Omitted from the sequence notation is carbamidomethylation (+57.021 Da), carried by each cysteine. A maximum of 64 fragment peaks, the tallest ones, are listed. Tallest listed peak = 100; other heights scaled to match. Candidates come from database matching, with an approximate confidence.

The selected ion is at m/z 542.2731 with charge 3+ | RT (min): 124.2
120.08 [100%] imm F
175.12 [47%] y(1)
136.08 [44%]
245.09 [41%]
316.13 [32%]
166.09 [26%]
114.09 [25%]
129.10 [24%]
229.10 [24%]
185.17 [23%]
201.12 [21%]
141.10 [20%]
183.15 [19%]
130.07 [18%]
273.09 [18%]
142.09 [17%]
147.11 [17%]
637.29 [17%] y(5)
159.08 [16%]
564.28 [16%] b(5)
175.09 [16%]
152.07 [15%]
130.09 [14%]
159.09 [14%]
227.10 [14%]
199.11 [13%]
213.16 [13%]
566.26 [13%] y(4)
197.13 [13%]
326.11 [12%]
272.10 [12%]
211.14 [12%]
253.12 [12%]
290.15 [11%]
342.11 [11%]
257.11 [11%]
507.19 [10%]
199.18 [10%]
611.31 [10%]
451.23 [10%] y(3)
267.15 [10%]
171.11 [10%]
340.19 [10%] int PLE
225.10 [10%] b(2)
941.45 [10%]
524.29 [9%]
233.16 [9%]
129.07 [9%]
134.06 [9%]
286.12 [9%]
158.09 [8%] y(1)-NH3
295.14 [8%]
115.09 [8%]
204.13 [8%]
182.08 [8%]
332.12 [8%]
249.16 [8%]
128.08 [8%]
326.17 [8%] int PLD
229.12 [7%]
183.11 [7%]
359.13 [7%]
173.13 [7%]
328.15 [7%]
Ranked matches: {"SHPLEPLDVADFER": 0.90}
Modified residues: none
Molecular formula: C72H109N19O24
Calculated monoisotopic mass: 1623.7893 Da
Cleavages seen: 6 of 13
Protein: Glutamine--tRNA ligase (QARS1, H0ZF52)
Protein's organism: Taeniopygia guttata

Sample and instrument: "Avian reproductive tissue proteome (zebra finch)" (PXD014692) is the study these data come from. Sample origin: Taeniopygia guttata. The sample: run type: fraction series; extract: RIPA buffer protein extract, SDS-PAGE in-gel tryptic digest. The peptides come from proteins digested with trypsin. Fragmentation by HCD; spectra measured on Q Exactive.